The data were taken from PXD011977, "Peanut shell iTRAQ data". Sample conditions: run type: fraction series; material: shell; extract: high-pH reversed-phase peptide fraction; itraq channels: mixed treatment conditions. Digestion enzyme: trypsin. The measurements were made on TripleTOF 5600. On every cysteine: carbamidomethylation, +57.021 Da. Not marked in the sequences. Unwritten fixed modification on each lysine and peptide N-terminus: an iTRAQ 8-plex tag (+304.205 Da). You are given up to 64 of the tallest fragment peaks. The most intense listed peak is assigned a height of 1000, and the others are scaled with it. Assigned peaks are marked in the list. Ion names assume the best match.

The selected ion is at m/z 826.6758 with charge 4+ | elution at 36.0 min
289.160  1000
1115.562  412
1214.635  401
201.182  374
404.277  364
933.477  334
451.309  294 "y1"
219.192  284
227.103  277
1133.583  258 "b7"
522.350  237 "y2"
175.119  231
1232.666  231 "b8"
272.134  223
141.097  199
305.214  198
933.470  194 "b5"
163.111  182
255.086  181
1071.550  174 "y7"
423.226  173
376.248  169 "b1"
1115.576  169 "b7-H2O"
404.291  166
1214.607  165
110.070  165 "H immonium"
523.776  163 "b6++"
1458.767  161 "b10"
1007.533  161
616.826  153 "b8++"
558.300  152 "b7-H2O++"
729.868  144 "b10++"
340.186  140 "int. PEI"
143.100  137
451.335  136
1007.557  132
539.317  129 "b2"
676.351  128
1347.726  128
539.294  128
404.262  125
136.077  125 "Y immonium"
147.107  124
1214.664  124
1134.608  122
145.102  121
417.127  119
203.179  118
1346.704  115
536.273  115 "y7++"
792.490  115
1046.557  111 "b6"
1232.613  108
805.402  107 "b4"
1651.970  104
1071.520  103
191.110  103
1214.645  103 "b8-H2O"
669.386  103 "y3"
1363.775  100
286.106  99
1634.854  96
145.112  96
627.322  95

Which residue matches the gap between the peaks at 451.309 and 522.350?
Observed 71.041, residue mass 71.037, matched to alanine (A).

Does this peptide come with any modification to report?
Yes, this peptide carries oxidation on M22.

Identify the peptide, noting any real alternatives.
AYHEQLSVPEITNAVFEPSSMM(+15.99)AK
Estimated confidence: 95%
Lower-ranked matches: none found

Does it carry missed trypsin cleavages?
No missed sites.

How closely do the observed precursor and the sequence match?
The error is -1.1 ppm relative to the theoretical m/z of 826.6767.

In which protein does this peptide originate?
Tubulin alpha chain (Ahy_B10g106512, A0A444XB67), residues 281 to 304.